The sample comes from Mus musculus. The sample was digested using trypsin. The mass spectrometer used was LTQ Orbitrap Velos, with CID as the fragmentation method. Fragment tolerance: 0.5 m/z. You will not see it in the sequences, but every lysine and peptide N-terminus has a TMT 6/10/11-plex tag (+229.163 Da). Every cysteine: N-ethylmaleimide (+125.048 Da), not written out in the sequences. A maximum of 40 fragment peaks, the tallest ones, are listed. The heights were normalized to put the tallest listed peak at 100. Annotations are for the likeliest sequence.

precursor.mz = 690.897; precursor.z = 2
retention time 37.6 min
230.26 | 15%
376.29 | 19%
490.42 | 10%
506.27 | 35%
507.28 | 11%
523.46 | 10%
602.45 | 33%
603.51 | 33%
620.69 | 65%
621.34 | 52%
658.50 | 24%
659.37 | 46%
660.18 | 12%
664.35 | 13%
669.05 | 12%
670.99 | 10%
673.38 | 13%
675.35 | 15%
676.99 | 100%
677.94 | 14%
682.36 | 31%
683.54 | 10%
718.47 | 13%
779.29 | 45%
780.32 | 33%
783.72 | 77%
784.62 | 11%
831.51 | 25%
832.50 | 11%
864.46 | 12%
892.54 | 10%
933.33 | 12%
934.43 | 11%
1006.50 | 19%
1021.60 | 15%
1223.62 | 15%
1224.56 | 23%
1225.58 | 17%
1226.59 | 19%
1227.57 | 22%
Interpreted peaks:
| m/z | ion |
|---|---|
| 779.29 | b5 |
| 602.45 | y3 |
| 682.36 | p-H2O++ |
| 376.29 | y1 |
| 664.35 | b4 |
| 933.33 | y6 |
| 864.46 | a6 |
| 892.54 | b6 |
Putative IDs:
- MSSEDLLK (confidence 90%)
Mods: only the fixed ones
Theoretical neutral mass: 1379.7736 Da
Matched intensity: 18%
Taxon: Mus musculus